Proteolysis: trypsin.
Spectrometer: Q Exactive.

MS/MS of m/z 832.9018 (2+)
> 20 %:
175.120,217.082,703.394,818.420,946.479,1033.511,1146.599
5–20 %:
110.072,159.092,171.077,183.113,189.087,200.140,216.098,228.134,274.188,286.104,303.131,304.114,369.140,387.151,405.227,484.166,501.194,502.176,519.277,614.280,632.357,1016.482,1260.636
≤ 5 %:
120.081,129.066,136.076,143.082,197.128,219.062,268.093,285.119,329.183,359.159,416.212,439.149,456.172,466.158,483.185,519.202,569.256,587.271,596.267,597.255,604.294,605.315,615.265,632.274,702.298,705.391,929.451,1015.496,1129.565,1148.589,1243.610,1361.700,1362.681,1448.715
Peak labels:
* 175.120 = y1
* 189.087 = a2
* 200.140 = NL-CO internal
* 216.098 = TN internal
* 217.082 = b2
* 228.134 = NL internal
* 274.188 = y2
* 285.119 = STN-H2O internal
* 286.104 = b3-H2O
* 303.131 = STN internal
* 304.114 = b3
* 329.183 = TNL internal
* 387.151 = b4-H2O
* 405.227 = y3
* 416.212 = STNL internal
* 501.194 = b5-H2O
* 502.176 = b5-NH3
* 519.202 = b5
* 519.277 = y4
* 614.280 = b6-H2O
* 615.265 = b6-NH3
* 632.357 = y5
* 702.298 = b7-NH3
* 703.394 = y6
* 818.420 = y7
* 929.451 = y8-NH3
* 946.479 = y8
* 1015.496 = y9-H2O
* 1016.482 = y9-NH3
* 1033.511 = y9
* 1129.565 = y10-NH3
* 1146.599 = y10
* 1243.610 = y11-NH3
* 1260.636 = y11
* 1361.700 = y12
* 1448.715 = y13
Sequence: TDSTNLSQDALNMVR
Estimated probability: 99%
Mods: none | Monoisotopic mass: 1663.7835 Da | Neutral mass: 1663.789 Da | Residues whose order the peaks leave open: T1-D2